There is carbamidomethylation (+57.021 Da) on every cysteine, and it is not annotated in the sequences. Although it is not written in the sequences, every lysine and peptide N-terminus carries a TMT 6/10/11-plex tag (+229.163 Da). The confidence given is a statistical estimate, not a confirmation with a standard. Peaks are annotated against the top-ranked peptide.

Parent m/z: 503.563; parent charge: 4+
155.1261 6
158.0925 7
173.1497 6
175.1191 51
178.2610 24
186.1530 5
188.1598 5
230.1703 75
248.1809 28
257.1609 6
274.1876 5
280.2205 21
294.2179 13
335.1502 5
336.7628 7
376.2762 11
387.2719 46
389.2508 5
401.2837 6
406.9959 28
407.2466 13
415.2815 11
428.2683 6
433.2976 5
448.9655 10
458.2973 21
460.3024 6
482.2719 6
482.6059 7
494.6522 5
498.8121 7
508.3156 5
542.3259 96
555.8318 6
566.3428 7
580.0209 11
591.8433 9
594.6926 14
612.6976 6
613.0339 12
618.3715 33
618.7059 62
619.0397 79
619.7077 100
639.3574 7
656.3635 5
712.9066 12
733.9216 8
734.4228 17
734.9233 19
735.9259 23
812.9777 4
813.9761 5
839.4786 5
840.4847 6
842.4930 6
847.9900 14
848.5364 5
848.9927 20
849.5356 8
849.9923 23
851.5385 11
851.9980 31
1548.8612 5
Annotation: b8(3+) (542.33); tag ion (230.17); y1 (175.12); y3 (387.27); b6(3+) (458.30); b1(2+) (294.22); y10(2+) (712.91); b3(2+) (415.28); b9(3+) (580.02); y8(2+) (591.84); y1-NH3 (158.09); y6(2+) (498.81); y5 (639.36); y2-NH3 (257.16); y2 (274.19); b5(2+) (508.32); y9(2+) (656.36); b8(2+) (812.98)
Best match: KIEGEKHDIVR
Certainty: 99%
Close rivals: nothing close
Formula: C81[13C]12H158N21[15N]3O24; Calculated mass: 2010.2194 Da; Bond coverage: 8 of 10; Protein match: Beta-catenin-like protein 1 (Ctnnbl1, G3GXY1); Position in protein: 458-468; Observed mass: 2010.223 Da

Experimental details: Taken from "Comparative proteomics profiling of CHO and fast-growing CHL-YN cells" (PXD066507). Derived from Cricetulus griseus. The peptides come from proteins digested with trypsin. The fragmentation method was HCD, and the measurements were made on Orbitrap Fusion Lumos.